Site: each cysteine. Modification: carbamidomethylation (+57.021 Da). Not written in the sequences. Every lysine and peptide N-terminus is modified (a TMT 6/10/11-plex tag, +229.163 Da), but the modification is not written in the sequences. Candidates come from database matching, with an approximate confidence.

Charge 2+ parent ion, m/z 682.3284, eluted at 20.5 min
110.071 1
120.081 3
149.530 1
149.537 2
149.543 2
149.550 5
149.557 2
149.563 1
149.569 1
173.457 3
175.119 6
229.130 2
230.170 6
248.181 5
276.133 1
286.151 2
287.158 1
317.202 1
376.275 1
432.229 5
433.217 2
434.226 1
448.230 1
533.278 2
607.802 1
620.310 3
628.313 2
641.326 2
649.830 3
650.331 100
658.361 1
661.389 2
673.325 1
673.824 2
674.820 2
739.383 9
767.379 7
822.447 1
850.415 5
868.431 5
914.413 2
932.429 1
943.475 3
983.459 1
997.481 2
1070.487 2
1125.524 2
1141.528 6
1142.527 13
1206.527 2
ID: SDTSFM(+15.99)FQR
Assignment confidence: 0.99
Chemical formula: C56[13C]4H91N14[15N]O19S | Precursor error: -1.4 ppm | Share of listed intensity explained: 69% | Backbone bonds with an ion: 7 of 8 | Stretches of unproven order: F7-Q8
Fragment assignments:
110.071 1 none
120.081 3 immonium F
149.530 1 none
149.537 2 none
149.543 2 none
149.550 5 none
149.557 2 none
149.563 1 none
149.569 1 none
173.457 3 none
175.119 6 y1
229.130 2 none
230.170 6 intact tag
248.181 5 none
276.133 1 none
286.151 2 y2-NH3
287.158 1 none
317.202 1 b1
376.275 1 none
432.229 5 b2
433.217 2 y3-NH3
434.226 1 none
448.230 1 none
533.278 2 b3
607.802 1 none
620.310 3 b4
628.313 2 none
641.326 2 none
649.830 3 none
650.331 100 precursor-CH4SO^2
658.361 1 none
661.389 2 none
673.325 1 precursor-H2O^2
673.824 2 precursor-H2O^2 isotope
674.820 2 none
739.383 9 a5
767.379 7 b5
822.447 1 none
850.415 5 b6-CH4SO
868.431 5 y7-CH4SO
914.413 2 b6
932.429 1 y7
943.475 3 none
983.459 1 y8-CH4SO
997.481 2 b7-CH4SO
1070.487 2 none
1125.524 2 none
1141.528 6 none
1142.527 13 none
1206.527 2 none

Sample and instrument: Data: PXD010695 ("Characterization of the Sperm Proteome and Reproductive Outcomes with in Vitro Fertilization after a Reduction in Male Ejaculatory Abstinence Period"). Origin (species): Homo sapiens. Enzyme: trypsin. Fragmentation was carried out by HCD, with Orbitrap Fusion as the instrument.